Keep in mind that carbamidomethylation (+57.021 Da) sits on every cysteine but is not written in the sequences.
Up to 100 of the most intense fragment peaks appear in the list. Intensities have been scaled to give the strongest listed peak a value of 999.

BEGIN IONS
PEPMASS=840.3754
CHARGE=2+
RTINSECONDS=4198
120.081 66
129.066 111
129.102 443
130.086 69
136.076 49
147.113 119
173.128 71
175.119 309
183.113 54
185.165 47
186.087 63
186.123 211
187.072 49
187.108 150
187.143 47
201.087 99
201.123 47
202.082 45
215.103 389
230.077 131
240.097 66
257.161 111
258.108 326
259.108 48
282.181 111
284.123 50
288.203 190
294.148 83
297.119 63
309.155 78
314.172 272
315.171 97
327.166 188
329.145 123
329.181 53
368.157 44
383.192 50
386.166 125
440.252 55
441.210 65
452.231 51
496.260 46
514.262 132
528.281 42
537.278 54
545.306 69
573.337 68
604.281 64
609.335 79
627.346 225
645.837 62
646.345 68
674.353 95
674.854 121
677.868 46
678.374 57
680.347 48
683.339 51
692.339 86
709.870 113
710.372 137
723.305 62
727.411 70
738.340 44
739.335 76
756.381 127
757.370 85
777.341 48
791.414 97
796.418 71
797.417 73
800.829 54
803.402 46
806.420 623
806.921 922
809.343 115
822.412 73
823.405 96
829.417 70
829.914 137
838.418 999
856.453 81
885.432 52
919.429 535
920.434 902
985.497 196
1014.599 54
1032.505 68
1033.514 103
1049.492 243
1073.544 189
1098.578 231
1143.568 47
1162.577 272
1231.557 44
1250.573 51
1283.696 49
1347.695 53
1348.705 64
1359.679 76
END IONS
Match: ANQQETEQFYFM[+15.9949]K
Confidence: 0.90
Runners-up: none in contention
Molecular formula: C74H106N18O25S
Error: +3.9 ppm
Backbone bonds with an ion: 4 of 12
Protein match: SLIT-ROBO Rho GTPase-activating protein 1 (SRGAP1, Q7Z6B7)
Residues: 430-442
Organism: Homo sapiens
Measured neutral mass: 1678.736 Da
Order not shown by the fragments: A1-N2, Q3-F9, Y10-F11
Peak labels: 120.08 (Imm-F) | 129.10 (y1-18) | 130.09 (y1-17) | 136.08 (Imm-Y) | 147.11 (y1) | 186.09 (b2) | 294.15 (y2) | 297.12 (b3-17) | 604.28 (y4)

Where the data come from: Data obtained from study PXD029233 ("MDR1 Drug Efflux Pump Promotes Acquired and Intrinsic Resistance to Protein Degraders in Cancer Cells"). The origin of the sample is Homo sapiens. The study asks how cancer cells acquire resistance to PROTAC protein degraders. Total proteomes of degrader-resistant cancer cell lines, such as MZ1-resistant SUM159 cells, were compared with parental cells to identify resistance mechanisms, which pointed to the drug efflux pump MDR1. Conditions of this sample: strain: SUM159; material: cancer cells; resistance: MZ1-resistant; extract: total proteome. Proteins were cut into peptides with trypsin. Fragmentation mode: HCD.